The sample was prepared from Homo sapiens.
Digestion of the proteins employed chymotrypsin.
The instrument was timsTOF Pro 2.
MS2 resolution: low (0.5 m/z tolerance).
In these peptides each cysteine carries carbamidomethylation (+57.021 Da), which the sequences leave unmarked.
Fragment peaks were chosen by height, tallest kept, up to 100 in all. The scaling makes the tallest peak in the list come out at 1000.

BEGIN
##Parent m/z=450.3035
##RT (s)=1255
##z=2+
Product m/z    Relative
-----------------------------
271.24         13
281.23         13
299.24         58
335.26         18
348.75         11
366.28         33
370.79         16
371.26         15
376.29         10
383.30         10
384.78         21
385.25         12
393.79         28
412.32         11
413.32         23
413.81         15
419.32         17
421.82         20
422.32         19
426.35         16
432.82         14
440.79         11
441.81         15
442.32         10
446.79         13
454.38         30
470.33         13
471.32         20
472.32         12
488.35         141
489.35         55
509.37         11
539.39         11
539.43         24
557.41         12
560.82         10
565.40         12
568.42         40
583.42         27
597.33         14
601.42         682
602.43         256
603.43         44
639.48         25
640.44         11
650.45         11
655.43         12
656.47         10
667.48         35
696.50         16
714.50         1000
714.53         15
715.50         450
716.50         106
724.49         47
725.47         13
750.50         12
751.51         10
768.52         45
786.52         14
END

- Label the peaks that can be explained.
  y4: 488.35
y5 +I: 601.42
y6 +I: 714.50
y7 2+ +K: 421.82
b3 +GKI: 299.24
b5 +IR: 568.42
b6 +V: 667.48
b7 +T: 768.52
y4-NH3: 471.32
y5-H2O: 583.42
a6: 639.48
y4 13C: 489.35
y5 13C: 602.43

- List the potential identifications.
  GKIIRVTL
Confidence: 99%

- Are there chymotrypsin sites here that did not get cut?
  Zero.

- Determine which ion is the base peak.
  It is y6 at m/z 714.50: the last 6 residues (IIRVTL), charge 1+.

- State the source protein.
  Polypyrimidine tract-binding protein 2 (PTBP2, Q9UKA9), residues 402 to 409.